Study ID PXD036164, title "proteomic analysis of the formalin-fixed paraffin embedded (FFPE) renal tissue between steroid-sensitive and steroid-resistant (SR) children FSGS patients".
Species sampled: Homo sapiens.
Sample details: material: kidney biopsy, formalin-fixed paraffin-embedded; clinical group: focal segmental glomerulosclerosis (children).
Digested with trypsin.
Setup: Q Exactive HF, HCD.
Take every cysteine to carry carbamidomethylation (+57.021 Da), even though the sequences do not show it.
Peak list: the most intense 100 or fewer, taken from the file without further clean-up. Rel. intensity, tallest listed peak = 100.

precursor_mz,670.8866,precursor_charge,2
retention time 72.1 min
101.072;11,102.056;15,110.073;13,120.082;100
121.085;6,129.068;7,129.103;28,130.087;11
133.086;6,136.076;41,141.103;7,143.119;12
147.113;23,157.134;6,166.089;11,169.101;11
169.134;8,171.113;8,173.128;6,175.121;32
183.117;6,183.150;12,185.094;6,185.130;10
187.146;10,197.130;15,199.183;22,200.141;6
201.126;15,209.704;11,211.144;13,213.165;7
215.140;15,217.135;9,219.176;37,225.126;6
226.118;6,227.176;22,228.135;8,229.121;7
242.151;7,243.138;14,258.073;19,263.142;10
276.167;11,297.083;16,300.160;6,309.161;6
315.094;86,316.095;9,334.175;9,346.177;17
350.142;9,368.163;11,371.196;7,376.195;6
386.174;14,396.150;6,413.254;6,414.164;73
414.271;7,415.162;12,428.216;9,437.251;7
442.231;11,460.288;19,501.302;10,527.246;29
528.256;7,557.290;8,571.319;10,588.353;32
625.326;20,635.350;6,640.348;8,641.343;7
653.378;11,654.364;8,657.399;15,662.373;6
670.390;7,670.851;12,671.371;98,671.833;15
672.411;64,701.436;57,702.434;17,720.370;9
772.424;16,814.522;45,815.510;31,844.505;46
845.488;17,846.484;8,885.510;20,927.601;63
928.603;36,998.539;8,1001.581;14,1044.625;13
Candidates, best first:
#1 (fo)-NDGVLLLQALTR - 85%
Modified residues: formylation on the N-terminus
Formula: C58H101N17O19
Calculated monoisotopic mass: 1339.7460 Da
Error: +9.5 ppm
Share of listed intensity explained: 32%
Bonds covered: 9 of 11
Measured neutral mass: 1339.759 Da
Order not fixed by the main ion series: N1-D2, A9-L10
Identified fragments: 101.07 Imm-Q, 175.12 y1, 258.07 b2, 276.17 y2, 297.08 b3-18, 315.09 b3, 316.10 b3 M+1, 396.15 b4-18, 414.16 b4, 460.29 y4, 527.25 b5, 571.32 y5-17, 588.35 y5, 662.37 prec-17^2+, 701.44 y6, 702.43 y6 M+1, 814.52 y7, 927.60 y8, 928.60 y8 M+1